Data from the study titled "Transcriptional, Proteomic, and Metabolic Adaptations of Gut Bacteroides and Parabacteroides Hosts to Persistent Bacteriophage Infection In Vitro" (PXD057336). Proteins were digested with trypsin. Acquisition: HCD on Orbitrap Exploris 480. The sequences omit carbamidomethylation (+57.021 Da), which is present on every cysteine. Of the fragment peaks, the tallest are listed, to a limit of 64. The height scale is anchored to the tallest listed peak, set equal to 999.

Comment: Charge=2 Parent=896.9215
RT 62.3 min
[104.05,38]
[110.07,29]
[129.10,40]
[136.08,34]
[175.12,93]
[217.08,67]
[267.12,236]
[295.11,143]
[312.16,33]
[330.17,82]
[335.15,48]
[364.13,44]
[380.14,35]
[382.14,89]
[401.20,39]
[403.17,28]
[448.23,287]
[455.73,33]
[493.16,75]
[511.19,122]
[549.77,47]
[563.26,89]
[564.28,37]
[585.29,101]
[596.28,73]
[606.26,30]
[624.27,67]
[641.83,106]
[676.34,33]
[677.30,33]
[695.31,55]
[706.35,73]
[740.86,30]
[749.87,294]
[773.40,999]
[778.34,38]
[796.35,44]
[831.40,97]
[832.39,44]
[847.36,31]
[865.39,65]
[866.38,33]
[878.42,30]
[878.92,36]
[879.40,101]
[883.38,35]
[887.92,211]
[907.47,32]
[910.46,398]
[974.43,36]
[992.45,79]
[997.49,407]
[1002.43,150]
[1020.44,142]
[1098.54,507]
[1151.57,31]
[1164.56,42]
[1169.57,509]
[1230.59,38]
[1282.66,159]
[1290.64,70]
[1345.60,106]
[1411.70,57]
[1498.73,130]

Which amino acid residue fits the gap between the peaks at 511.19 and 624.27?
The gap is 113.08, which matches leucine or isoleucine (L/I), residue mass 113.08.

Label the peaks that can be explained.
175.12 y1 | 335.15 y2 | 448.23 y3 | 563.26 y4 | 676.34 y5 | 773.40 y6 | 910.46 y7 | 455.73 y7(2+) | 997.49 y8 | 1098.54 y9 | 549.77 y9(2+) | 1169.57 y10 | 585.29 y10(2+) | 1282.66 y11 | 641.83 y11(2+) | 1411.70 y12 | 706.35 y12(2+) | 1498.73 y13 | 749.87 y13(2+) | 831.40 y14(2+) | 295.11 b2 | 382.14 b3 | 511.19 b4 | 624.27 b5 | 695.31 b6 | 796.35 b7 | 883.38 b8 | 1020.44 b9 | 1230.59 b11 | 1345.60 b12 | 1151.57 y10-H2O | 740.86 y13-H2O(2+) | 364.13 b3-H2O | 606.26 b5-H2O | 677.30 b6-H2O | 778.34 b7-H2O | 1002.43 b9-H2O | 267.12 a2 | 596.28 a5 | 992.45 a9 | 887.92 parent-H2O(2+) | 217.08 internal SE | 312.16 internal SEL-H2O | 330.17 internal SEL | 380.14 internal YSE | 401.20 internal SELA | 104.05 immonium M | 110.07 immonium H | 136.08 immonium Y

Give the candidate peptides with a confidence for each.
MYSELATSHPIDLCR
Conf.: 99%
Next best: none found